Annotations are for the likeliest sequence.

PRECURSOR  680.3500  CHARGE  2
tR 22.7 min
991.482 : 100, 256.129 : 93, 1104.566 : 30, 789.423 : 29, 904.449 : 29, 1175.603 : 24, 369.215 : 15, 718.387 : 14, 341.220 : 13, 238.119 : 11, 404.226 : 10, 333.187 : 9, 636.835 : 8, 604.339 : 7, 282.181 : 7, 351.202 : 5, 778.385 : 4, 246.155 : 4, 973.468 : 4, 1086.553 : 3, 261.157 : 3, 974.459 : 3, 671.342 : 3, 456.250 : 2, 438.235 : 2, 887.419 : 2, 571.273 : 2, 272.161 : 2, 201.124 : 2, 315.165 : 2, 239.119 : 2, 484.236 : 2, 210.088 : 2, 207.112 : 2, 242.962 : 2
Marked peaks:
- 246.16: y2+
- 333.19: y3+
- 404.23: y4+
- 604.34: y5+
- 718.39: y6+
- 789.42: y7+
- 904.45: y8+
- 991.48: y9+
- 1104.57: y10+
- 1175.60: y11+
- 636.84: y12++
- 256.13: b3+
- 369.22: b4+
- 456.25: b5+
- 571.27: b6+
- 887.42: y8-NH3+
- 973.47: y9-H2O+
- 974.46: y9-NH3+
- 1086.55: y10-H2O+
- 238.12: b3-H2O+
- 351.20: b4-H2O+
- 438.24: b5-H2O+
- 341.22: a4+
- 671.34: p-H2O++
- 201.12: internal-LS
- 272.16: internal-K[Lactyl]A
- 282.18: internal-PAL
- 315.17: internal-NK[Lactyl]
Best candidate: SPALSDANK[Lactyl]ASAR, medium, 75%; something else, very low, 25%
Observed mass: 1358.685 Da

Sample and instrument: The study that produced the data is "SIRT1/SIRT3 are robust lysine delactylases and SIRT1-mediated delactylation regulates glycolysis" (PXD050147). The sample was obtained from Homo sapiens. Sample details: strain: HepG2; material: cells; health: hepatoblastoma; genotype: SIRT1 knockout; extract: lysine lactylation peptide enrichment (pan anti-Kla). Protein digestion was performed with trypsin. Instrument and fragmentation method: Q Exactive HF, HCD.